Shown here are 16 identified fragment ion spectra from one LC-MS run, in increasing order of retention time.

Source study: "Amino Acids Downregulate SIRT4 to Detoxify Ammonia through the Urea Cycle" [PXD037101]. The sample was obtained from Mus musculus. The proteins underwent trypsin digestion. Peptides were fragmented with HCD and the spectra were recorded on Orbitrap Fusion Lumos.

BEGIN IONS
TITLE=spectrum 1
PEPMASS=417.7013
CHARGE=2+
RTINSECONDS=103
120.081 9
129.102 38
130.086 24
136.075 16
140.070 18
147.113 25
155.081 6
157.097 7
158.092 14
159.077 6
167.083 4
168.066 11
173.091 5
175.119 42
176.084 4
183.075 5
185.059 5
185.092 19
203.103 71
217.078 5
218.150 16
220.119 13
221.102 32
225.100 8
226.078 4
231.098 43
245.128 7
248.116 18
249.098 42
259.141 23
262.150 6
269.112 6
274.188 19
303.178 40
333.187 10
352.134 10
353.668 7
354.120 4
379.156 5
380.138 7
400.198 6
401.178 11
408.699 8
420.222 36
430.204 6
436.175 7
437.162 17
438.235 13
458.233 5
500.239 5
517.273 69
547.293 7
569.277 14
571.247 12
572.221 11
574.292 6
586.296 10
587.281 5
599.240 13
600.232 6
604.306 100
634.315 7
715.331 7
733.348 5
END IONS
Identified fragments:
175.119  y1+
262.150  y2+
333.187  y3+
420.222  y4+
517.273  y5+
259.141  y5++
604.306  y6+
733.348  y7+
231.098  b2+
158.092  y1-NH3+
245.128  y2-NH3+
586.296  y6-H2O+
587.281  y6-NH3+
715.331  y7-H2O+
203.103  a2+
408.699  precursor-H2O++
157.097  internal-SP-CO
159.077  internal-SA
167.083  internal-SP-H2O
185.092  internal-SP
ID: TESPSASR [near certain]
Backbone bonds with an ion: 7 of 7; Protein's organism: Mus musculus; Neutral mass: 833.388 Da

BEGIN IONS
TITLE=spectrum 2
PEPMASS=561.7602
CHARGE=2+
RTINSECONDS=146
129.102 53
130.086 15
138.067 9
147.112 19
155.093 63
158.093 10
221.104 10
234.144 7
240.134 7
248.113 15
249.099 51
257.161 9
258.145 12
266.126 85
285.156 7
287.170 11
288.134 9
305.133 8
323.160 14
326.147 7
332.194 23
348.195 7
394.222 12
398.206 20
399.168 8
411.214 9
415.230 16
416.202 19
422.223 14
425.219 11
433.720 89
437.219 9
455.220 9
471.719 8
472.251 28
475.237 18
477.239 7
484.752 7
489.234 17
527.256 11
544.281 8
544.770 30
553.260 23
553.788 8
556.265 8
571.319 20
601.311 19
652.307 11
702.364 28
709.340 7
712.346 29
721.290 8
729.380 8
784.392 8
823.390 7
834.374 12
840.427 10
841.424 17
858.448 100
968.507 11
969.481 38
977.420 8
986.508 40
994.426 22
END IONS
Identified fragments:
147.112  y1+
234.144  y2+
348.195  y3+
477.239  y4+
721.290  y6+
834.374  y7+
994.426  y8+
129.102  y1-H2O+
130.086  y1-NH3+
ID: KC[Carbamidomethyl]LEDENSK [very likely]
Backbone bonds with an ion: 7 of 8; Protein's organism: Mus musculus; Neutral mass: 1121.506 Da

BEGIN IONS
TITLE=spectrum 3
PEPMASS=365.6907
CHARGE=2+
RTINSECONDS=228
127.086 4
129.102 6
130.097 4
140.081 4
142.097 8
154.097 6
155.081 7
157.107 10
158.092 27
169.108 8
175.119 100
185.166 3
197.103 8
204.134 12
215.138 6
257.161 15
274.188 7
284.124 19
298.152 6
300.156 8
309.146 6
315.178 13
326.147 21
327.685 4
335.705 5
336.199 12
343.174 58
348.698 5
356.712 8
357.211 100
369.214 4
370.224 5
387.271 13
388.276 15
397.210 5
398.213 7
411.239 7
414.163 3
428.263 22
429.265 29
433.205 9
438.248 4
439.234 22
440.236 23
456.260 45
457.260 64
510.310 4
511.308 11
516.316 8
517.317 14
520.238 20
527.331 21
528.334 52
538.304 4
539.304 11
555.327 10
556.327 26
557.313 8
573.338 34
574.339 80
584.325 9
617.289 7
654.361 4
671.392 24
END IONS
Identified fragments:
204.134  y2+
433.205  y5+
520.238  y6+
617.289  y7+
309.146  y7++
129.102  y1-H2O+
ID: IPSGGDGK [very likely]
Backbone bonds with an ion: 4 of 7; Protein's organism: Mus musculus; Neutral mass: 729.367 Da

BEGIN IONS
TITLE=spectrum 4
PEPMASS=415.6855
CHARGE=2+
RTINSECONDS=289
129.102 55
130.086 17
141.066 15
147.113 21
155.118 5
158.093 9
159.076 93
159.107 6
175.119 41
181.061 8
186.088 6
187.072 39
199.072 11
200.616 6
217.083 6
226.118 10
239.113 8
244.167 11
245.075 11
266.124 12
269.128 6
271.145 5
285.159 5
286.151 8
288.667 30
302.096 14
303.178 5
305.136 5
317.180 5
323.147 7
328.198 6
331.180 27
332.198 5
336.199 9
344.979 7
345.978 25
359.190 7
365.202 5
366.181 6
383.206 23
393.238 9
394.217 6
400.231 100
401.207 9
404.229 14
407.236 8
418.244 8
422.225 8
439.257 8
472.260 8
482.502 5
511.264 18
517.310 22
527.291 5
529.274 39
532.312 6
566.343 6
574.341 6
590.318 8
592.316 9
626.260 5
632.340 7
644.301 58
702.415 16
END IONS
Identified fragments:
175.119  y1+
303.178  y2+
400.231  y3+
529.274  y4+
644.301  y5+
187.072  b2+
302.096  b3+
158.093  y1-NH3+
286.151  y2-NH3+
383.206  y3-NH3+
511.264  y4-H2O+
159.076  a2+
217.083  internal-DE-CO
226.118  internal-PQ
245.075  internal-DE
ID: DADEPQR [very likely]
Backbone bonds with an ion: 5 of 6; Protein's organism: Mus musculus; Neutral mass: 829.356 Da

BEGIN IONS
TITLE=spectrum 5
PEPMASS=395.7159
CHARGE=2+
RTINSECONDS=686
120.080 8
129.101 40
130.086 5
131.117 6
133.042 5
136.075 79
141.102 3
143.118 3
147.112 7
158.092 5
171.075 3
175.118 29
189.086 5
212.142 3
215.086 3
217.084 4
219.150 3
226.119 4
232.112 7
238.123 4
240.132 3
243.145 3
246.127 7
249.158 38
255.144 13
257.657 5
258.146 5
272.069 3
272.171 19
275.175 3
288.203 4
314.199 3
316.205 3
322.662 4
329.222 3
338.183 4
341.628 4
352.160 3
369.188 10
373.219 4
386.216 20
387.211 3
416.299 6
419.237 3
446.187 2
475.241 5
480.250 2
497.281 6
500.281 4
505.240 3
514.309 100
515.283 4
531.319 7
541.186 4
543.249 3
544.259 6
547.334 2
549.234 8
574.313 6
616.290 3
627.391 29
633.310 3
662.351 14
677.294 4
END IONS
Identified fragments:
175.118  y1+
272.171  y2+
419.237  y3+
158.092  y1-NH3+
255.144  y2-NH3+
322.662  y6-H2O++
240.132  b3-NH3+
120.080  immonium F
ID: KAGDFPR [very likely]
Backbone bonds with an ion: 3 of 6; Protein's organism: Mus musculus; Neutral mass: 789.417 Da

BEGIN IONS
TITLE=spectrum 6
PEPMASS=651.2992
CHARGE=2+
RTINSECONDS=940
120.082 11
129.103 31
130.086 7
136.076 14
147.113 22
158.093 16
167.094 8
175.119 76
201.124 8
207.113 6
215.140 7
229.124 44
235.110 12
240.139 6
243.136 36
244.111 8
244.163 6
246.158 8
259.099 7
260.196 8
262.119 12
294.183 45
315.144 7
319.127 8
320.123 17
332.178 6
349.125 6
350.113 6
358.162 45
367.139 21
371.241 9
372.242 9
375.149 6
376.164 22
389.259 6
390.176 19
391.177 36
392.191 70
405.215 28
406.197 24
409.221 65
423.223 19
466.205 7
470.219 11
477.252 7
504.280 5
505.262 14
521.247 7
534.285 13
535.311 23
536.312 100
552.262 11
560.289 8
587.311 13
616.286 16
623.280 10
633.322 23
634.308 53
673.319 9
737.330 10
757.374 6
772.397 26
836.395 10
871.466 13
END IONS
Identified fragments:
175.119  y1+
737.330  y7+
836.395  y8+
367.139  b3+
466.205  b4+
158.093  y1-NH3+
772.397  y8-CH4SO+
871.466  y9-CH4SO+
349.125  b3-H2O+
350.113  b3-NH3+
ID: DNHVVAAGSM[Oxidation]ER [very likely]
Backbone bonds with an ion: 4 of 11; Protein's organism: Mus musculus; Neutral mass: 1300.584 Da

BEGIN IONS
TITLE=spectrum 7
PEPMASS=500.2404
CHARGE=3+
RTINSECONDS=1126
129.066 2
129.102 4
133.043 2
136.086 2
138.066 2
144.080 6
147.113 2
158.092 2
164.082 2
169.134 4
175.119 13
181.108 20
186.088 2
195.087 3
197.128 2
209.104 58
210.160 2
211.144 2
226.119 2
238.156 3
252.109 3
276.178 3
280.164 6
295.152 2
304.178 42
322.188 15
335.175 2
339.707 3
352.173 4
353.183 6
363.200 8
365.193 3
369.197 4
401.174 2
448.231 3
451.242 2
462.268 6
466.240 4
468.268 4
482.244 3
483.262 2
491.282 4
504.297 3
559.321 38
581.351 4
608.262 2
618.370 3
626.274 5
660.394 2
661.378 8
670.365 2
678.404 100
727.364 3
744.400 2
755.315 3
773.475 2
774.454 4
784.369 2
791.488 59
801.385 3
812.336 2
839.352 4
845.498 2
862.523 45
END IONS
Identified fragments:
175.119  y1+
363.200  y3+
462.268  y4+
559.321  y5+
280.164  y5++
744.400  y7+
195.087  b2+
252.109  b3+
365.193  b4+
466.240  b5+
626.274  b6+
755.315  b7+
812.336  b8+
158.092  y1-NH3+
448.231  b5-H2O+
608.262  b6-H2O+
133.043  immonium C(cam)
ID: GHGLTC[Carbamidomethyl]EGQPVTSR [near certain]
Backbone bonds with an ion: 11 of 13; Protein's organism: Mus musculus; Neutral mass: 1497.699 Da
Looks chimeric with: HALPLVGHR/2 at m/z 500.30, with b2+ 209.104, b3+ 322.188, y3+ 369.197, y4+ 468.268, y5+ 581.351, y6+ 678.404, y7+ 791.488, y8+ 862.523

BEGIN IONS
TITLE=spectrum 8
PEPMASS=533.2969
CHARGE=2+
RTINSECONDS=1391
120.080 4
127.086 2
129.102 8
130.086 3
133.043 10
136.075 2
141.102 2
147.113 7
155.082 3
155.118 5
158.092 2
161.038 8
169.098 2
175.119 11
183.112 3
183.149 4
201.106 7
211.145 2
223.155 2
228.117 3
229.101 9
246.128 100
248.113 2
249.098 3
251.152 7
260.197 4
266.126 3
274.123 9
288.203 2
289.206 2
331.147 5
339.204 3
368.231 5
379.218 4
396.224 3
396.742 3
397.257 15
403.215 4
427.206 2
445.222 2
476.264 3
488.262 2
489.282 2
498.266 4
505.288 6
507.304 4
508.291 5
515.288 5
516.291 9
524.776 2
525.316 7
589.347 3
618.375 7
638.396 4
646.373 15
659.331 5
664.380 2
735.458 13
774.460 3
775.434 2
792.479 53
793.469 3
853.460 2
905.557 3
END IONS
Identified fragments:
147.113  y1+
260.197  y2+
397.257  y3+
525.316  y4+
638.396  y5+
735.458  y6+
368.231  y6++
792.479  y7+
396.742  y7++
905.557  y8+
274.123  b2+
331.147  b3+
129.102  y1-H2O+
130.086  y1-NH3+
507.304  y4-H2O+
508.291  y4-NH3+
133.043  a1+
246.128  a2+
524.776  precursor-NH3++
127.086  internal-GP-CO
155.082  internal-GP
183.149  internal-PI-CO
211.145  internal-PI
223.155  internal-HL-CO
251.152  internal-HL
266.126  internal-QH
339.204  internal-PIQ
396.224  internal-GPIQ
476.264  internal-PIQH
589.347  internal-PIQHL
ID: C[Carbamidomethyl]IGPIQHLK [near certain]
Backbone bonds with an ion: 8 of 8; Protein's organism: Mus musculus; Neutral mass: 1064.579 Da

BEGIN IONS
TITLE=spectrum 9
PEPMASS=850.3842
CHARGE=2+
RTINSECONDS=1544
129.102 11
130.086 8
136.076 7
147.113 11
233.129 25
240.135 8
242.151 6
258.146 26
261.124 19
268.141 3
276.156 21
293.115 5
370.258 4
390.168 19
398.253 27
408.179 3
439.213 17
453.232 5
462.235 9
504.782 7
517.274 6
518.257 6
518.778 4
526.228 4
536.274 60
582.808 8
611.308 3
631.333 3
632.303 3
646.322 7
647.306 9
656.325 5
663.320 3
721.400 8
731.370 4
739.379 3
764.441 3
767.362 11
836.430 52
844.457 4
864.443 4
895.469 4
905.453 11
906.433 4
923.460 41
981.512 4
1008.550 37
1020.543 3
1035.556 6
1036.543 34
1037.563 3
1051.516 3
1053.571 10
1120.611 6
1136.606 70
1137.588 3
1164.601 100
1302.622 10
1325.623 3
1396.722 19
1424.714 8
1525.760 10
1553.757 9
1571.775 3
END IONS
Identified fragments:
517.274  y5+
632.303  y6+
731.370  y7+
844.457  y8+
981.512  y9+
1325.623  y12+
663.320  y12++
526.228  b9-NH3++
ID: MENPSC[Carbamidomethyl]HLVDASPSR [very likely]
Backbone bonds with an ion: 6 of 14; Protein's organism: Mus musculus; Neutral mass: 1698.754 Da

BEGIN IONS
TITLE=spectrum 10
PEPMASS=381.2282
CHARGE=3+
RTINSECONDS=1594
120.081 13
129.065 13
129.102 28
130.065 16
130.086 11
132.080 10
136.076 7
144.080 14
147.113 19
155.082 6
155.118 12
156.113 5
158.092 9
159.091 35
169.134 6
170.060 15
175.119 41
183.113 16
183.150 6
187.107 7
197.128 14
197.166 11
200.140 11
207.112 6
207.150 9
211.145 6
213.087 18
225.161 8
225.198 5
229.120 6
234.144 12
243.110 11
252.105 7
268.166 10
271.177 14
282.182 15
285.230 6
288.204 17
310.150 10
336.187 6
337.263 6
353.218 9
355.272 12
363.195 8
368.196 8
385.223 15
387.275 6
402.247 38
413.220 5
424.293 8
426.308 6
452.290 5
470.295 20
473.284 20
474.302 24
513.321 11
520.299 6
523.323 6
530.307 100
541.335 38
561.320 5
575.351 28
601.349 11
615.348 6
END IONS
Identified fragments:
175.119  y1+
288.204  y2+
402.247  y3+
473.284  y4+
530.307  y5+
355.272  b3+
470.295  b4+
541.335  b5+
158.092  y1-NH3+
271.177  y2-NH3+
385.223  y3-NH3+
225.161  b2-NH3+
337.263  b3-H2O+
169.134  b3-H2O++
452.290  b4-H2O+
523.323  b5-H2O+
129.065  internal-AG
229.120  internal-LD
243.110  internal-GAN
ID: KLLDAAGANLR [near certain]
Backbone bonds with an ion: 8 of 10; Protein's organism: Mus musculus; Neutral mass: 1140.663 Da

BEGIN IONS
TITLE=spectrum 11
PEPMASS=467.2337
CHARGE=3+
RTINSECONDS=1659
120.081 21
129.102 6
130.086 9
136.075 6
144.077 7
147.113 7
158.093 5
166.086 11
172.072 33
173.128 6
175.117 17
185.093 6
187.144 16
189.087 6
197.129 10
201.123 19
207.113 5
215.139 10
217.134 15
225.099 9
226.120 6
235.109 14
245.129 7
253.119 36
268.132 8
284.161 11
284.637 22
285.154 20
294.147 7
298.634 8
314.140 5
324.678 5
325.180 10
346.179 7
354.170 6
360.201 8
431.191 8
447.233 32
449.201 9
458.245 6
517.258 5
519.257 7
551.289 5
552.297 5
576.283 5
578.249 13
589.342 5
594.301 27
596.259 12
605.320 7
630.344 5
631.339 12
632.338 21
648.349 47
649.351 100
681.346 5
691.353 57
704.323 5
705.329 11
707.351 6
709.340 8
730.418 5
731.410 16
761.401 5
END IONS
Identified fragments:
175.117  y1+
360.201  y4+
447.233  y5+
594.301  y6+
691.353  y7+
346.179  y7++
225.099  b2+
596.259  b5+
298.634  b5++
709.340  b6+
158.093  y1-NH3+
578.249  b5-H2O+
681.346  a6+
120.081  immonium F
ID: HSHSFLPFSGGAR [near certain]
Backbone bonds with an ion: 7 of 12; Neutral mass: 1398.679 Da

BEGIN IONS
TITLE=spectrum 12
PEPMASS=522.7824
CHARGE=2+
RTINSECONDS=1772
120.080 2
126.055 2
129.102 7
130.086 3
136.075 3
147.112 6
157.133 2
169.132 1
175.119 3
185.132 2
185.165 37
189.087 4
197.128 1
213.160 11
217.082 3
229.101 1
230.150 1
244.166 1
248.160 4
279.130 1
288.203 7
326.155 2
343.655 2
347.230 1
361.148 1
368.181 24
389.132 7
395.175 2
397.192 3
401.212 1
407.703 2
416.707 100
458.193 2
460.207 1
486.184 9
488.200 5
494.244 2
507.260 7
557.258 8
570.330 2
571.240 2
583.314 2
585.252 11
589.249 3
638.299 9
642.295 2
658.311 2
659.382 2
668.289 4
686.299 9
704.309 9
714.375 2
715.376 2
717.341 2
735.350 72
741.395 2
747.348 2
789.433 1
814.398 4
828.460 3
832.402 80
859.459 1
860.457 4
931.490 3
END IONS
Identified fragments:
147.112  y1+
248.160  y2+
347.230  y3+
507.260  y4+
638.299  y5+
735.350  y6+
368.181  y6++
832.402  y7+
416.707  y7++
213.160  b2+
129.102  y1-H2O+
130.086  y1-NH3+
230.150  y2-H2O+
717.341  y6-H2O+
814.398  y7-H2O+
407.703  y7-H2O++
185.165  a2+
169.132  internal-VP-CO
197.128  internal-VP
229.101  internal-PM
326.155  internal-PPM
389.132  internal-PMC[Carbamidomethyl]
486.184  internal-PPMC[Carbamidomethyl]
488.200  internal-PMC[Carbamidomethyl]V
585.252  internal-PPMC[Carbamidomethyl]V
589.249  internal-PMC[Carbamidomethyl]VT
686.299  internal-PPMC[Carbamidomethyl]VT
ID: IVPPMC[Carbamidomethyl]VTK [near certain]
Backbone bonds with an ion: 7 of 8; Protein's organism: Mus musculus; Neutral mass: 1043.550 Da

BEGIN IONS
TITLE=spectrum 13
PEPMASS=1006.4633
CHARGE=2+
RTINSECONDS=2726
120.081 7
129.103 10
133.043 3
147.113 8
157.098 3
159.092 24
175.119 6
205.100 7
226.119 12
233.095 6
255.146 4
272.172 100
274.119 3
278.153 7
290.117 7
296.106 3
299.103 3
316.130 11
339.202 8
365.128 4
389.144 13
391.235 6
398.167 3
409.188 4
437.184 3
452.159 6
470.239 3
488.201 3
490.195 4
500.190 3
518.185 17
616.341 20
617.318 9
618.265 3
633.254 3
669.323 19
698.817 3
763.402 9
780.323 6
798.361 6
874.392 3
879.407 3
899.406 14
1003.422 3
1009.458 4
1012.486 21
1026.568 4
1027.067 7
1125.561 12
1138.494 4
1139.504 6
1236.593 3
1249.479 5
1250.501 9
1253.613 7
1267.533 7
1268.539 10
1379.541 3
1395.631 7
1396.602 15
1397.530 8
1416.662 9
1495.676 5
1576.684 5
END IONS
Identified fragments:
147.113  y1+
278.153  y2+
391.235  y3+
616.341  y5+
763.402  y6+
1395.631  y11+
389.144  b3+
518.185  b4+
874.392  b7+
1003.422  b8+
1249.479  b10+
129.103  y1-H2O+
1379.541  b11-NH3+
339.202  internal-PQL
470.239  internal-PQLM
120.081  immonium F
159.092  immonium W
ID: SDWEVKEEMDFPQLMK [near certain]
Backbone bonds with an ion: 10 of 15; Protein's organism: Mus musculus; Neutral mass: 2010.912 Da

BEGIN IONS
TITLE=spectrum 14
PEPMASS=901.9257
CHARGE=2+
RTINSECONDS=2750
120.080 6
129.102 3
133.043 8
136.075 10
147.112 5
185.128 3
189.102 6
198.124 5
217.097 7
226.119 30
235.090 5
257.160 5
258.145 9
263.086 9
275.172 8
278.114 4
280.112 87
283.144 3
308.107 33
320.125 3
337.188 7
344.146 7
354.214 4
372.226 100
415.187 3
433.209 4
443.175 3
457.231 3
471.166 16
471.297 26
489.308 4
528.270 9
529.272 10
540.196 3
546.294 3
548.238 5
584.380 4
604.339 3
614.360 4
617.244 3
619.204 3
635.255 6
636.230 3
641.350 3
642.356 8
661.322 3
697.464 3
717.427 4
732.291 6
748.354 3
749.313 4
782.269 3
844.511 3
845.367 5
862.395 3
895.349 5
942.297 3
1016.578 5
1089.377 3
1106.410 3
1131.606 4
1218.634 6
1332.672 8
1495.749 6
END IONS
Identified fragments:
147.112  y1+
275.172  y2+
372.226  y3+
471.297  y4+
584.380  y5+
697.464  y6+
1016.578  y9+
1131.606  y10+
1218.634  y11+
1332.672  y12+
1495.749  y13+
308.107  b2+
471.166  b3+
1106.410  b9+
129.102  y1-H2O+
257.160  y2-H2O+
258.145  y2-NH3+
354.214  y3-H2O+
942.297  b8-NH3+
1089.377  b9-NH3+
133.043  a1+
280.112  a2+
443.175  a3+
198.124  internal-PQ-CO
226.119  internal-PQ
278.114  internal-YN
320.125  internal-GDF
433.209  internal-GDFL
120.080  immonium F
136.075  immonium Y
ID: C[Carbamidomethyl]FYNSDGDFLIVPQK [near certain]
Backbone bonds with an ion: 11 of 14; Protein's organism: Mus musculus; Neutral mass: 1801.837 Da

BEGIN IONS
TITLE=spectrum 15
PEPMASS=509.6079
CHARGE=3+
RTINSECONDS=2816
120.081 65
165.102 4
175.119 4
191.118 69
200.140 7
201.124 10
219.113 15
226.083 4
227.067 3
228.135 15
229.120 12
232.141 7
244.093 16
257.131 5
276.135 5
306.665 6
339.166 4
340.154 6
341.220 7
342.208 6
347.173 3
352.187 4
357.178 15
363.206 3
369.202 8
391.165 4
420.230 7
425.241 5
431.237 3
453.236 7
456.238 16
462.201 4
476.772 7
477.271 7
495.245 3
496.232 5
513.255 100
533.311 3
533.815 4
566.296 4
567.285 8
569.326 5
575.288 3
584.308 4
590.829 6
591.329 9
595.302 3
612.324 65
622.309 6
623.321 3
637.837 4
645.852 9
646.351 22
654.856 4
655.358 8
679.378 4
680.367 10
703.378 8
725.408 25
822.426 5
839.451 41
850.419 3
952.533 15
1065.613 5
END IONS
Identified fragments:
175.119  y1+
232.141  y2+
369.202  y3+
456.238  y4+
513.255  y5+
257.131  y5++
612.324  y6+
306.665  y6++
725.408  y7+
363.206  y7++
839.451  y8+
420.230  y8++
952.533  y9+
476.772  y9++
1065.613  y10+
533.311  y10++
590.829  y11++
654.856  y12++
219.113  b2+
347.173  b3+
462.201  b4+
575.288  b5+
495.245  y5-H2O+
496.232  y5-NH3+
595.302  y6-NH3+
822.426  y8-NH3+
645.852  y12-H2O++
646.351  y12-NH3++
191.118  a2+
200.140  internal-LN-CO
201.124  internal-DL-CO
228.135  internal-LN
229.120  internal-DL
244.093  internal-QD
276.135  internal-FQ
341.220  internal-LLN
357.178  internal-QDL
391.165  internal-FQD
120.081  immonium F
477.271  y9++ isotope
533.815  y10++ isotope
ID: AFQDLLNLVGSHGR [near certain]
Backbone bonds with an ion: 12 of 13; Protein's organism: Mus musculus; Neutral mass: 1525.802 Da

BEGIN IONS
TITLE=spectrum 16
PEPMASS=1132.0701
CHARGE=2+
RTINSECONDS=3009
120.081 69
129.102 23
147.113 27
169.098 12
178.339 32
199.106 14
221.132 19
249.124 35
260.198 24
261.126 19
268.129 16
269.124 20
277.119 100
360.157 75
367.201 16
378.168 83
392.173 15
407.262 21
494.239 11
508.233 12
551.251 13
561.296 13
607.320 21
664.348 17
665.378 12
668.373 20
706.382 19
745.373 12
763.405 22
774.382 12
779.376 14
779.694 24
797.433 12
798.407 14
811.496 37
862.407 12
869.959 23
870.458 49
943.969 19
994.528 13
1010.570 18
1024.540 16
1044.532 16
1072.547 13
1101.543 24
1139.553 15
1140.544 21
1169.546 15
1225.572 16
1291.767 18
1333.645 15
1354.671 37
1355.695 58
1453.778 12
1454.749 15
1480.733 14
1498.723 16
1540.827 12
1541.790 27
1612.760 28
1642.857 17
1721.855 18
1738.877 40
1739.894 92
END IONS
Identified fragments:
147.113  y1+
260.198  y2+
407.262  y3+
668.373  y5+
797.433  y6+
1024.540  y8+
1139.553  y9+
1453.778  y12+
1540.827  y13+
1738.877  y15+
869.959  y15++
277.119  b2+
378.168  b3+
129.102  y1-H2O+
561.296  y9-H2O++
1721.855  y15-NH3+
360.157  b3-H2O+
249.124  a2+
120.081  immonium F
870.458  y15++ isotope
ID: FETFPTSVSKDNLENFFIK [near certain]
Backbone bonds with an ion: 12 of 18; Neutral mass: 2262.126 Da